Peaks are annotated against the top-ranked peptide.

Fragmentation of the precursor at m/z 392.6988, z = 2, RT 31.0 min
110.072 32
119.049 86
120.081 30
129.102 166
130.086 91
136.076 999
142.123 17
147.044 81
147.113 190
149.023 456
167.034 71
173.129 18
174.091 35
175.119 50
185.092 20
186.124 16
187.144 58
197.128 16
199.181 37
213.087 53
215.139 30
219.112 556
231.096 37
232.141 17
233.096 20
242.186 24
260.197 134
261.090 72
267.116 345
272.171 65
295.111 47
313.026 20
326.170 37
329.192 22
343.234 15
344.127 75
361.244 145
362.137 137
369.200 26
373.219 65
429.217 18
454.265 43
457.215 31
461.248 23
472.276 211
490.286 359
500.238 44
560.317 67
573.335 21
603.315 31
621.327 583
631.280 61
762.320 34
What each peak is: 129.102 [y1-H2O]; 130.086 [y1-NH3]; 136.076 [immonium Y]; 147.113 [y1]; 187.144 [int. TL-CO]; 197.128 [int. TL-H2O]; 213.087 [int. ET-H2O]; 215.139 [int. TL]; 231.096 [int. ET]; 233.096 [int. ME-CO]; 242.186 [y2-H2O]; 260.197 [y2]; 261.090 [int. ME]; 267.116 [a2]; 295.111 [b2]; 343.234 [y3-H2O]; 344.127 [int. MET-H2O]; 361.244 [y3]; 362.137 [int. MET]; 472.276 [y4-H2O]; 490.286 [y4]; 603.315 [y5-H2O]; 621.327 [y5]
Peptide candidates:
1) YMETLK | 0.99
Mods: none; Calculated monoisotopic mass: 783.3837 Da; Explained intensity: 65%; Bond coverage: 5 of 5; Neutral mass: 783.383 Da

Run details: Organism: Homo sapiens. Fragmented by HCD.